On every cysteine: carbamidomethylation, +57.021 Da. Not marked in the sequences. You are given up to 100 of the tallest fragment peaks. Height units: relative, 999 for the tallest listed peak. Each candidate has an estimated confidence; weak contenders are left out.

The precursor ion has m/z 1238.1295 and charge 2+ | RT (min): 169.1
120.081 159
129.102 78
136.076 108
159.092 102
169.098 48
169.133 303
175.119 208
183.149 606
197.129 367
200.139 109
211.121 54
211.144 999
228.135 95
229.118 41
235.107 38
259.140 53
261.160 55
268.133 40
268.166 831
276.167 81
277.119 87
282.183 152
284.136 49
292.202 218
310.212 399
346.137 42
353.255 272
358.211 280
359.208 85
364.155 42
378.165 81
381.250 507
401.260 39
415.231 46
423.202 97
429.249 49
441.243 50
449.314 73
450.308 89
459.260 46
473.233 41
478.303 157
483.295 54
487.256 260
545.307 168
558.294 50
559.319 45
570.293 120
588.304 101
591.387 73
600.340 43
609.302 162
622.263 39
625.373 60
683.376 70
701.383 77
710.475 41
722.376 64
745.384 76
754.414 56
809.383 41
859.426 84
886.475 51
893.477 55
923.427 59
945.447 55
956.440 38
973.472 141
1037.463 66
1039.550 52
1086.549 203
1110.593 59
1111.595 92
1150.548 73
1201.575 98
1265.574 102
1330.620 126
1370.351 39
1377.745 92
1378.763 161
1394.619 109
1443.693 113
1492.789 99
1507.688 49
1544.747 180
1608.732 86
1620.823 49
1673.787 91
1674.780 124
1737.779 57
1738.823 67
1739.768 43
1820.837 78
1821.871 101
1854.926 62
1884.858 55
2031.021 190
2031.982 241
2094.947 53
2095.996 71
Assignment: LPVAPLFETLEDLNNAESVM(+15.99)TR
Chance of being right: 99%
PTMs: oxidation on M20
Precursor error: +3.3 ppm
Bond coverage: 18 of 21
Protein's organism: Proteus mirabilis
Peak annotations: 120.08 [imm(F)] | 175.12 [y1] | 183.15 [a2] | 211.14 [b2] | 259.14 [y2-17] | 268.17 [internal PVA] | 276.17 [y2] | 282.18 [internal APL] | 292.20 [b3-18] | 310.21 [b3] | 353.26 [a4] | 358.21 [internal PLF] | 378.17 [internal FET] | 381.25 [b4] | 423.20 [y3] | 429.25 [internal APLF] | 450.31 [a5] | 478.30 [b5] | 487.26 [internal PLFE] | 545.31 [y5-64] | 588.30 [internal PLFET] | 591.39 [b6] | 609.30 [y5] | 625.37 [internal PVAPLF] | 701.38 [internal PLFETL] | 745.38 [y7-64] | 809.38 [y7] | 859.43 [y8-64] | 923.43 [y8] | 973.47 [y9-64] | 1037.46 [y9] | 1086.55 [y10-64] | 1150.55 [y10] | 1201.58 [y11-64] | 1265.57 [y11] | 1330.62 [y12-64] | 1394.62 [y12] | 1507.69 [y13] | 1544.75 [y14-64] | 1608.73 [y14] | 1673.79 [y15-64] | 1674.78 [y15-64 iso1] | 1737.78 [y15] | 1884.86 [y16]

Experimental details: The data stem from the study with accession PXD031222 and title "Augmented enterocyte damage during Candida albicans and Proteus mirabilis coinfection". The study covers Candida albicans and Proteus mirabilis HI4320. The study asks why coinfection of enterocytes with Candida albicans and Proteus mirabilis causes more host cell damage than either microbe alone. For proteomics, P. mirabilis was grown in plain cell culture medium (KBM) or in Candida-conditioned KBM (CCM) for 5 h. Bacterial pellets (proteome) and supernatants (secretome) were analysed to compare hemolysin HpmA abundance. Conditions of this sample: strain: HI4320; medium: KBM cell culture medium; treatment: none (unconditioned medium); time: 5 h. Digest: trypsin. Tandem mass spectra were obtained on Q Exactive HF.